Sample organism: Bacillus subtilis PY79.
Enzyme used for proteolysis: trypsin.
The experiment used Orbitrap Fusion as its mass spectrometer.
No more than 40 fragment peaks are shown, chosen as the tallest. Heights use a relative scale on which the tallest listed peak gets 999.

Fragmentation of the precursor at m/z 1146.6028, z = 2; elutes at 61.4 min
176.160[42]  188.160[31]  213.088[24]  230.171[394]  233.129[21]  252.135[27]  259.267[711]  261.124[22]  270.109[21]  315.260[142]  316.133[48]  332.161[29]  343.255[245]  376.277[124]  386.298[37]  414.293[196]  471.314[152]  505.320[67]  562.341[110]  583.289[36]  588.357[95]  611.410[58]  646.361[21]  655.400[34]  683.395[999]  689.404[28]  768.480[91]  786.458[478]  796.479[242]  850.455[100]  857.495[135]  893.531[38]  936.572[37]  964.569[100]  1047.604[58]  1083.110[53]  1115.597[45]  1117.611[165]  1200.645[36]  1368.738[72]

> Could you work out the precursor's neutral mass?
The neutral mass is 2291.191 Da, from (m/z − 1.00728) × 2.

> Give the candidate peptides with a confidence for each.
[TMT6plex]-LAGPDIPAM[Oxidation]PYAPTM[Oxidation]EK[TMT6plex]
Posterior probability: 0.99

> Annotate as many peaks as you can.
- y1, 376.277
- y2, 505.320
- y5, 850.455
- b1, 343.255
- b2, 414.293
- b3, 471.314
- b5, 683.395
- b6, 796.479
- b7, 893.531
- b8, 964.569
- y3-CH4SO, 588.357
- y4-CH4SO, 689.404
- y5-CH4SO, 786.458
- y6-CH4SO, 857.495
- y8-CH4SO, 1117.611
- b9-CH4SO, 1047.604
- a1, 315.260
- a2, 386.298
- a5, 655.400
- a6, 768.480
- a8, 936.572
- PD internal, 213.088
- PY-CO internal, 233.129
- PY internal, 261.124
- GPD internal, 270.109
- PAM[Oxidation] internal, 316.133
- PYA internal, 332.161
- intact tag, 230.171

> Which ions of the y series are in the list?
y1, y2 and y5.

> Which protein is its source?
2-oxoisovalerate dehydrogenase subunit beta (bfmBAB, P37941), residues 292 to 308.

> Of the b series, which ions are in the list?
b1, b2, b3, b5, b6, b7 and b8.